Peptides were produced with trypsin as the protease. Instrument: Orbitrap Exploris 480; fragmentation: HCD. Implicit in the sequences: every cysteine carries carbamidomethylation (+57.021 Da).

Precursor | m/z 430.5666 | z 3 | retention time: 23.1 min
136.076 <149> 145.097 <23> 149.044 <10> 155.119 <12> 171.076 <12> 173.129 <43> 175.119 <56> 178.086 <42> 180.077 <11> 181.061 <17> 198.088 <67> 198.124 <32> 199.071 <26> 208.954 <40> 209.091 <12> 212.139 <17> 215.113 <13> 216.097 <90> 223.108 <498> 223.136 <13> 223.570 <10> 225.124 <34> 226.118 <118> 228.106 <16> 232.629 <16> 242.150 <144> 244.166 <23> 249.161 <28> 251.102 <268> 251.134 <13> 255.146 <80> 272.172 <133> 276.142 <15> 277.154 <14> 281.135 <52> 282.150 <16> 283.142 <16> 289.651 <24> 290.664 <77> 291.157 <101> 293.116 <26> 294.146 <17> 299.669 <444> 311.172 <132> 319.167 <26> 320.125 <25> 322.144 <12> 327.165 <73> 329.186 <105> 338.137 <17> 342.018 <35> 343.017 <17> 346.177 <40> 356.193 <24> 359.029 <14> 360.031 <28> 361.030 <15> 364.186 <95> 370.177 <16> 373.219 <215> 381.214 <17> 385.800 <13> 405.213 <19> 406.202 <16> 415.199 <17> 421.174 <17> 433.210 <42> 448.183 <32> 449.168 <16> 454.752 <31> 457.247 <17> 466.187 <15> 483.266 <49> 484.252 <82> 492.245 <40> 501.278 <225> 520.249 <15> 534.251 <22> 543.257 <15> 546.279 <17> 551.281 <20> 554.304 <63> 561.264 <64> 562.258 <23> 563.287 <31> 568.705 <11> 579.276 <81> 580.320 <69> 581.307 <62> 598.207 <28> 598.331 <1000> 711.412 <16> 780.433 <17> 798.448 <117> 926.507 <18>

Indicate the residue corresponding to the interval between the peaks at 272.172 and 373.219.
The gap comes to 101.047. The residue that fits is threonine (T), residue mass 101.048.

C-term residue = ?
R (arginine).

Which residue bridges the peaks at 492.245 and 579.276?
The observed gap, 87.031, agrees with the residue mass of serine (S), 87.032.

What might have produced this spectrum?
SYIQSLPQTPR
Match confidence: 0.99
Alternative assignments: none in contention

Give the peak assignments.
136.076	imm Y
175.119	y1
198.088	int. QS-H2O
198.124	int. PQ-CO
216.097	int. QS
223.108	a2
226.118	int. PQ
242.150	int. IQ
249.161	int. YI-CO
251.102	b2
255.146	y2-NH3
272.172	y2
277.154	int. YI
290.664	y5-H2O++
291.157	y5-NH3++
299.669	y5++
327.165	int. PQT
346.177	b3-H2O
356.193	y3-NH3
364.186	b3
373.219	y3
405.213	int. YIQ
454.752	y8-H2O++
483.266	y4-H2O
484.252	y4-NH3
492.245	b4
501.278	y4
551.281	a5
561.264	b5-H2O
579.276	b5
580.320	y5-H2O
581.307	y5-NH3
598.331	y5
711.412	y6
780.433	y7-H2O
798.448	y7
926.507	y8